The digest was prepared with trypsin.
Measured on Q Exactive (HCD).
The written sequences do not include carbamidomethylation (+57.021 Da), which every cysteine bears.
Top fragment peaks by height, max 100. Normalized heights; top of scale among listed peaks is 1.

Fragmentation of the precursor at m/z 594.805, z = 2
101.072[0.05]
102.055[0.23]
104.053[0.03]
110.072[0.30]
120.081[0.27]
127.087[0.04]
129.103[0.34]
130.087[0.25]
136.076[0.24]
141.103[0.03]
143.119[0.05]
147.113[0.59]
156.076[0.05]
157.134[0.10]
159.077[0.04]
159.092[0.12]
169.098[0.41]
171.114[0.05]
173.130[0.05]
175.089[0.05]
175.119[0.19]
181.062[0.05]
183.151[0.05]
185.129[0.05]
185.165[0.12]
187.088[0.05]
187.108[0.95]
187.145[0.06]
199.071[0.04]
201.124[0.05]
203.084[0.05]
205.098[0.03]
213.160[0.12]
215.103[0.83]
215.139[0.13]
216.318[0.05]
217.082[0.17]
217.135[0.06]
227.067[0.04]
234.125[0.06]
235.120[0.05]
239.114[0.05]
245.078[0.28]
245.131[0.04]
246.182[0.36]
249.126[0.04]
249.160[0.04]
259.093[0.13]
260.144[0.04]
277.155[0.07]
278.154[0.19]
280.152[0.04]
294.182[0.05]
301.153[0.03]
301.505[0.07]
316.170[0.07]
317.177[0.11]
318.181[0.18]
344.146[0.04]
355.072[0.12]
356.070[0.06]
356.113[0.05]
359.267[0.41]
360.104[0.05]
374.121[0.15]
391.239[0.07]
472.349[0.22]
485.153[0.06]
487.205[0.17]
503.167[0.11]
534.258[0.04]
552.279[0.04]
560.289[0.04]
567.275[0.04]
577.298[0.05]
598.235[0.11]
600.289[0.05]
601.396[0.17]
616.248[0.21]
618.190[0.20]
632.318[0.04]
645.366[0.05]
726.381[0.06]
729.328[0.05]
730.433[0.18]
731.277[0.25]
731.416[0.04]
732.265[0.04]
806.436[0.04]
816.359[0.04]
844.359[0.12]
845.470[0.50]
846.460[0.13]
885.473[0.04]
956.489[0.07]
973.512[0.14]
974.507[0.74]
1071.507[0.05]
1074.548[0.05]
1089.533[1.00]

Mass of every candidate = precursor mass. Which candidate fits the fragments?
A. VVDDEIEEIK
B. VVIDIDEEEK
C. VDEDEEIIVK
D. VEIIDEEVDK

Best fit: C
In terms of matched b and y ions, the counts are 2 for A, 2 for B, 11 for C and 2 for D.

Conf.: 0.99
Ions assigned: imm(E) (102.055), y1-H2O+ (129.103), y1-NH3+ (130.087), y1+ (147.113), internal-IV-CO (185.165), a2+ (187.108), internal-IV (213.160), b2+ (215.103), internal-DE-CO (217.082), internal-DE-H2O (227.067), internal-DE (245.078), y2+ (246.182), internal-EE (259.093), b3+ (344.146), internal-EDE-H2O (356.113), y3+ (359.267), internal-DED (360.104), internal-EDE (374.121), y4+ (472.349), internal-DEEI (487.205), internal-EDEE (503.167), y5+ (601.396), y6+ (730.433), y7+ (845.470), y8-H2O+ (956.489), y8+ (974.507), y9+ (1089.533)